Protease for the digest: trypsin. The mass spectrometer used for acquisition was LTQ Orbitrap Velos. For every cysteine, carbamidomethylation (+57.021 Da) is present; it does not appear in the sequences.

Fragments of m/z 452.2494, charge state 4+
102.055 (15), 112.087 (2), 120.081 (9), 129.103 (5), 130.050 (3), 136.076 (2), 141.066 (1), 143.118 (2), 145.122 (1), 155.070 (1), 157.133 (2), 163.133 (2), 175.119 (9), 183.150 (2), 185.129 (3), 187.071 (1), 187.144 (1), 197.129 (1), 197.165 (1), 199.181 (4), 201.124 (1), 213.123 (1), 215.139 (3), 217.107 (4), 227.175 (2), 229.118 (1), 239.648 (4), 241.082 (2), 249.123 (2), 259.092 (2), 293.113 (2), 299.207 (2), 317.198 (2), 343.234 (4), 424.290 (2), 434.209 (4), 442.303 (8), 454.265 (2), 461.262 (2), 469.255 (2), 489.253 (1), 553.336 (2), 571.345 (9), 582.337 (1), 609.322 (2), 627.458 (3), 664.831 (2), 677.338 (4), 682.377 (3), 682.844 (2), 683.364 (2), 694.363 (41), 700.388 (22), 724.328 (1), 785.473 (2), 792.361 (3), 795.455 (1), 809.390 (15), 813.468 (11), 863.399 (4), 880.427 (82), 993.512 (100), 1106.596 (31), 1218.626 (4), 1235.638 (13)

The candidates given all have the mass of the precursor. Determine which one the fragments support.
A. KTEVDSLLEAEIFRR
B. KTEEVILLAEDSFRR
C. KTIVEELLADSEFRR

KTIVEELLADSEFRR (C).

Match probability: 0.99
Ion assignments: 993.512 y8; 880.427 y7; 694.363 y5; 1106.596 y9; 700.388 b6; 102.055 imm(E); 809.390 y6; 1235.638 y10; 813.468 b7; 175.119 y1; 571.345 b5; 120.081 imm(F); 442.303 b4; 863.399 y7-NH3; 199.181 internal LL-CO; 677.338 y5-NH3; 343.234 b3; 239.648 y3++; 792.361 y6-NH3; 185.129 internal LA; 682.377 b6-H2O; 215.139 internal TI; 461.262 y3-NH3; 157.133 internal LA-CO; 609.322 y10-H2O++; 259.092 internal EE; 241.082 internal EE-H2O; 112.087 imm(R-NH3); 683.364 b6-NH3; 553.336 b5-H2O; 785.473 a7; 227.175 internal LL; 682.844 y11++; 424.290 b4-H2O; 213.123 b2-NH3; 197.129 internal TI-H2O; 229.118 internal VE; 795.455 b7-H2O; 187.144 internal TI-CO; 187.071 internal AD; 201.124 internal VE-CO